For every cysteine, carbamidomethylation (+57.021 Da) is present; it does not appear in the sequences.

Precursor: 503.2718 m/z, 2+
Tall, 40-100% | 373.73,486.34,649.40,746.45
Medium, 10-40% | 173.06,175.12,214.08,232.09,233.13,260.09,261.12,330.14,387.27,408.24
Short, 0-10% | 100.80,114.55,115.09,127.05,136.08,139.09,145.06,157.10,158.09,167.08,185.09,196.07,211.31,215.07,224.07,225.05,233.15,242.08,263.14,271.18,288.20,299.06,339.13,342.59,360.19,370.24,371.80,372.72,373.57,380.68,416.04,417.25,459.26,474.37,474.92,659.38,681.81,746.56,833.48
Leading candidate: DGSPYVVLR
Confidence in the match: 99%
Modified residues: none
Elemental formula: C45H72N12O14
Mass error: -0.0 ppm
Intensity explained: 89%
Cleavages seen: 7 of 8
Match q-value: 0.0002
Order not fixed by the main ion series: D1-G2
Peak labels: 175.12 (y1); 288.20 (y2); 387.27 (y3); 486.34 (y4); 649.40 (y5); 746.45 (y6); 373.73 (y6(2+)); 833.48 (y7); 417.25 (y7(2+)); 173.06 (b2); 260.09 (b3); 158.09 (y1-NH3); 271.18 (y2-NH3); 370.24 (y3-NH3); 408.24 (y7-H2O(2+)); 242.08 (b3-H2O); 339.13 (b4-H2O); 145.06 (a2); 232.09 (a3); 157.10 (int(SP-CO)); 167.08 (int(SP-H2O)); 185.09 (int(SP)); 233.13 (int(PY-CO)); 261.12 (int(PY)); 263.14 (int(YV)); 360.19 (int(PYV)); 459.26 (int(PYVV)); 136.08 (immonium Y)

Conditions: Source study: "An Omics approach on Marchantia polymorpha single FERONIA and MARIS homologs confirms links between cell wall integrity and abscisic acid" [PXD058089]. The biological material was derived from Marchantia polymorpha. Sample details: run type: fraction series; material: thallus with rhizoids; pooled conditions: Tak-1, Tak-2, Mpfer-1, Mpmri-1; extract: strong cation exchange fractionation; fraction: SCX fraction 5. The digest was prepared with trypsin. Instrument and fragmentation method: Q Exactive Plus, HCD.